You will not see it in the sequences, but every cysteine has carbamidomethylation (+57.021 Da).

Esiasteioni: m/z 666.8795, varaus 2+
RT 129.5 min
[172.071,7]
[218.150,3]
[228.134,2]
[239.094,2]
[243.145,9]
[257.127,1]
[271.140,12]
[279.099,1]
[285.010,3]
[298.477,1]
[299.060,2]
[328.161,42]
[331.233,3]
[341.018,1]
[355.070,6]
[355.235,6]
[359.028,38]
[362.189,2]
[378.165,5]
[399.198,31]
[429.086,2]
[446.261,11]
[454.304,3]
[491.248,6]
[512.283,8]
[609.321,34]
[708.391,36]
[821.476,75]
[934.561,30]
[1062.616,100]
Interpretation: [Carbamyl]-GAVGALLVYDIAK
Certainty: good, 90%
Mods: carbamylation on the N-terminus
Calculated mass: 1331.7449 Da
Error: -0.3 ppm
Neutral mass: 1331.744 Da
Residues whose order the peaks leave open: G1-A2, A12-K13
Marked peaks: 172.07 [b2]; 218.15 [y2]; 228.13 [internal AVG]; 243.15 [a3]; 271.14 [b3]; 279.10 [internal YD]; 328.16 [b4]; 331.23 [y3]; 355.24 [internal GALL]; 378.17 [internal VYD]; 399.20 [b5]; 446.26 [y4]; 491.25 [internal LVYD]; 512.28 [b6]; 609.32 [y5]; 708.39 [y6]; 821.48 [y7]; 934.56 [y8]; 1062.62 [y10]

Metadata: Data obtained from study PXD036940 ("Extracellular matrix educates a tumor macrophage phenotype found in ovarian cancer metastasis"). Sample source (organism): Homo sapiens. Protein cleavage by trypsin. Mass spectrometer used: Q Exactive.